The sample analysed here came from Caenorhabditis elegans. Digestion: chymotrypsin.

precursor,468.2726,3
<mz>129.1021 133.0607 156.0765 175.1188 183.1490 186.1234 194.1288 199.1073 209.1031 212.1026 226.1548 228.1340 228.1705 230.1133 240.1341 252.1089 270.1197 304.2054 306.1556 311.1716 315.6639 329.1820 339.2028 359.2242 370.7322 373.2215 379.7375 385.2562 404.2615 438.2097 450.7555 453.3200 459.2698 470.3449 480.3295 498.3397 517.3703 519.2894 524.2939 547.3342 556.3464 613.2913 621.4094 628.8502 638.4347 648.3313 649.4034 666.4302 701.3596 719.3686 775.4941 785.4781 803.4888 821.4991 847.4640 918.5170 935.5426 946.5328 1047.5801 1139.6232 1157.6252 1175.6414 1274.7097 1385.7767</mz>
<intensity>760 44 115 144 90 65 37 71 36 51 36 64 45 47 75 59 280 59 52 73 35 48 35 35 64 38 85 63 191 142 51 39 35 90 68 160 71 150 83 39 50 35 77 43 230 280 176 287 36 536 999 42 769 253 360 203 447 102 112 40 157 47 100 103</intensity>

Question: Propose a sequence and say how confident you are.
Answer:
  KVQTVKAEDTKR	99%

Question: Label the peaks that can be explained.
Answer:
  175.12 y1
  228.17 b2
  311.17 internal VQT-H2O
  315.66 y5-H2O++
  329.18 internal VQT
  339.20 b3-NH3
  404.26 y3
  519.29 y4
  524.29 y9++
  556.35 b5
  628.85 y11-H2O++
  648.33 y5
  666.43 b6-H2O
  701.36 y6-H2O
  719.37 y6
  847.46 y7
  946.53 y8
  1047.58 y9
  1157.63 y10-H2O
  1175.64 y10
  1274.71 y11

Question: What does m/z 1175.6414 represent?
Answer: m/z 1175.6414 is y10: the last 10 residues (QTVKAEDTKR), charge 1+.

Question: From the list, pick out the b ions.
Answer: b2 and b5.

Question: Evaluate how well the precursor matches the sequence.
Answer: Error in ppm: +1.4 (calculated m/z 468.2719).

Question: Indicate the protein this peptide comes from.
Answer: Large ribosomal subunit protein eL20 (rpl-18A, O44480), residues 131 to 142.